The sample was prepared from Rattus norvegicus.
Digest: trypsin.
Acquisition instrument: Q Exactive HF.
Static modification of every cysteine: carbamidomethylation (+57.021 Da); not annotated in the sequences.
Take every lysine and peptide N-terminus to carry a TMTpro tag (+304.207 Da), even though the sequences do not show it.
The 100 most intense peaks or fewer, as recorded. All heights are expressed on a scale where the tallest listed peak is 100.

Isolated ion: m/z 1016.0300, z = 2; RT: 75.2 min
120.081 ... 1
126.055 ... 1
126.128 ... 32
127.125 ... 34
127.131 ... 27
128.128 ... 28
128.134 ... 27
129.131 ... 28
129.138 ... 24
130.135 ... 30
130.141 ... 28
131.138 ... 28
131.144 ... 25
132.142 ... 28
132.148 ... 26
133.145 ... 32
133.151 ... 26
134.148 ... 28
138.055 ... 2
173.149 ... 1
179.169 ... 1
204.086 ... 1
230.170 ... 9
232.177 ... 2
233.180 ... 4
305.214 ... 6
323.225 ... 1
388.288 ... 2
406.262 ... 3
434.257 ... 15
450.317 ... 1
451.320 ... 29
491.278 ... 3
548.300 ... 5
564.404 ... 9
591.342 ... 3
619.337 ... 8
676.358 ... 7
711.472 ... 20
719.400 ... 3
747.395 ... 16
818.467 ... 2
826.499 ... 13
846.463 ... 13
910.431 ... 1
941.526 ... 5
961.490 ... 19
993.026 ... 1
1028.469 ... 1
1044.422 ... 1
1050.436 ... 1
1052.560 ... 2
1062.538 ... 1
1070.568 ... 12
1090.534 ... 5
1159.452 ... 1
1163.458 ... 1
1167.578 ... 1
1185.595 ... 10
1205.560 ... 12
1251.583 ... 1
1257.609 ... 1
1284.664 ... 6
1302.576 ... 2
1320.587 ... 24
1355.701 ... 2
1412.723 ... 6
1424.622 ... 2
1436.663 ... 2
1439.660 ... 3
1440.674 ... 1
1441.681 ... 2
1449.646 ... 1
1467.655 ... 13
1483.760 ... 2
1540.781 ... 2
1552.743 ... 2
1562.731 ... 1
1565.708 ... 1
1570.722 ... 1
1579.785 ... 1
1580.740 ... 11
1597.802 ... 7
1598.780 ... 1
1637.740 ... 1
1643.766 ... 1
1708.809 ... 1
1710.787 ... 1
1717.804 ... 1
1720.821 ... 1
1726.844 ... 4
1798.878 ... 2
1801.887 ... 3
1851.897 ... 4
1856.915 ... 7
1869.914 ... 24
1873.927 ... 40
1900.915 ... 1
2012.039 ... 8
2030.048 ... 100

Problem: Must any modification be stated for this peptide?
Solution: Nope.

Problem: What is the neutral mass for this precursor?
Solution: It comes to 2030.045 Da, via (m/z − 1.00728) × 2.

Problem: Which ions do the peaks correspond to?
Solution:
imm(F)	120.081
reporter ion	126.128
reporter ion	127.125
reporter ion	127.131
reporter ion	128.128
reporter ion	128.134
reporter ion	129.131
reporter ion	129.138
reporter ion	130.135
reporter ion	130.141
reporter ion	131.138
reporter ion	131.144
reporter ion	132.142
reporter ion	132.148
reporter ion	133.145
reporter ion	133.151
reporter ion	134.148
whole tag	305.214
a1	406.262
b1	434.257
y1	451.320
b2	491.278
b3	548.300
y2	564.404
a4	591.342
b4	619.337
b5	676.358
y3	711.472
a6	719.400
b6	747.395
a7	818.467
y4	826.499
b7	846.463
y5	941.526
b8	961.490
y6-H2O	1052.560
a9	1062.538
y6	1070.568
b9	1090.534
y7-H2O	1167.578
y7	1185.595
b10	1205.560
y8	1284.664
b11-H2O	1302.576
b11	1320.587
y9	1355.701
y10	1412.723
a12	1439.660
a12 isotope	1440.674
b12-H2O	1449.646
b12	1467.655
y11	1483.760
y12	1540.781
a13	1552.743
b13-H2O	1562.731
y13-H2O	1579.785
b13	1580.740
y13	1597.802

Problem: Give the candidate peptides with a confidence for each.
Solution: EGGAGAVDEDDFIK 99%

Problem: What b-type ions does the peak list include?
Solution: b1, b2, b3, b4, b5, b6, b7, b8, b9, b10, b11, b12 and b13.